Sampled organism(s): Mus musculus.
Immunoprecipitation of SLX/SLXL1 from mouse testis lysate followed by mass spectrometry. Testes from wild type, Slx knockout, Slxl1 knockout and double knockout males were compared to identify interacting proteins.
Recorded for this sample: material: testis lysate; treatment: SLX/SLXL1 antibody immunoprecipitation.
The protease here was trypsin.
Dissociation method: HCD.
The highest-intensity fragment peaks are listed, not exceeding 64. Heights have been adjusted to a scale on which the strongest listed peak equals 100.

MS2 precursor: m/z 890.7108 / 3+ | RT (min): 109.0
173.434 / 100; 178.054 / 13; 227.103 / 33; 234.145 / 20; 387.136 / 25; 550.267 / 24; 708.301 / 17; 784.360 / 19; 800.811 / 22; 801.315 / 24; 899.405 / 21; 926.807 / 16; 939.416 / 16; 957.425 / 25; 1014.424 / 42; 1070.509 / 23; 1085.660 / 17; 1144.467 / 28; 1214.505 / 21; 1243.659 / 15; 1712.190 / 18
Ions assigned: 234.145 = y2, 550.267 = y5, 784.360 = y7, 899.405 = y8, 1014.424 = y9, 1214.505 = y11, 800.811 = y14 2+, 957.425 = b9, 1070.509 = b10, 939.416 = b9-H2O, 227.103 = internal PE, 387.136 = internal PEC[Carbamidomethyl], 801.315 = y14 2+ 13C
Sequences that fit: {"IEGQLDEDGLPEC[Carbamidomethyl]AEDDSFC[Carbamidomethyl]GVSK": "90%"}
Modifications: carbamidomethylation on C13 and carbamidomethylation on C20; Formula: C109H168N28O46S2; Precursor mass error: -0.1 ppm; Intensity explained: 58%; Bonds covered: 8 of 23; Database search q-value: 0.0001; Protein: Testis-expressed protein 9 (Tex9, Q9D845); Location: 159-182; Measured neutral mass: 2669.111 Da